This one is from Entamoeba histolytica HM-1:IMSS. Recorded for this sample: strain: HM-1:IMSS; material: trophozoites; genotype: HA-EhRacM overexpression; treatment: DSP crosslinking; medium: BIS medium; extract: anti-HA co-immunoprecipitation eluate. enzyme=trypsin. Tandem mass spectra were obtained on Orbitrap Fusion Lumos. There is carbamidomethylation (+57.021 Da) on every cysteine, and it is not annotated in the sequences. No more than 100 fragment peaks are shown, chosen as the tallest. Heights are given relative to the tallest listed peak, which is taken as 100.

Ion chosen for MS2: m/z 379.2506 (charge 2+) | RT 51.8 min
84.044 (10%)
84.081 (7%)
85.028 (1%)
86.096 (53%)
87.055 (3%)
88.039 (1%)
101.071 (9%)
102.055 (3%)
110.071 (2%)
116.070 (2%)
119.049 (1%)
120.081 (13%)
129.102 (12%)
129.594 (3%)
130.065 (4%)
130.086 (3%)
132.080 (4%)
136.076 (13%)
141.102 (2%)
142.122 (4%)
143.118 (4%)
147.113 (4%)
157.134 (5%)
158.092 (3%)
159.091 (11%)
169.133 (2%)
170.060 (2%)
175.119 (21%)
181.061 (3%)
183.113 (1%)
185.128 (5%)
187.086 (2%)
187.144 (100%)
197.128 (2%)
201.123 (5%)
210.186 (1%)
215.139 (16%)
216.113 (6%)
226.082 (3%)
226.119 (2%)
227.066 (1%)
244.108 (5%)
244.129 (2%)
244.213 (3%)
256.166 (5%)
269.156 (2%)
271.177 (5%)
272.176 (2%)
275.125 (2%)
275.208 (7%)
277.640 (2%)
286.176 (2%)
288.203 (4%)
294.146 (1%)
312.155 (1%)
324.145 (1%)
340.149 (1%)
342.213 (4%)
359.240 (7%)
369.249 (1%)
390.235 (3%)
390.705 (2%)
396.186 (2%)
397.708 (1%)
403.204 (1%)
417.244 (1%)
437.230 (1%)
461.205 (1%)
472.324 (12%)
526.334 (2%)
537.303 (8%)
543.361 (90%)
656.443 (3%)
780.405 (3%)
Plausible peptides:
1. TIALAIR, tentative
2. TIAIALR, tentative
Explained peaks (top candidate): 175.12 [y1]; 288.20 [y2]; 359.24 [y3]; 472.32 [y4]; 543.36 [y5]; 656.44 [y6]; 215.14 [b2]; 286.18 [b3]; 158.09 [y1-NH3]; 271.18 [y2-NH3]; 342.21 [y3-NH3]; 526.33 [y5-NH3]; 197.13 [b2-H2O]; 187.14 [a2]; 157.13 [internal IA-CO]; 185.13 [internal IA]; 256.17 [internal ALA]; 369.25 [internal IALA]; 86.10 [L/I immonium]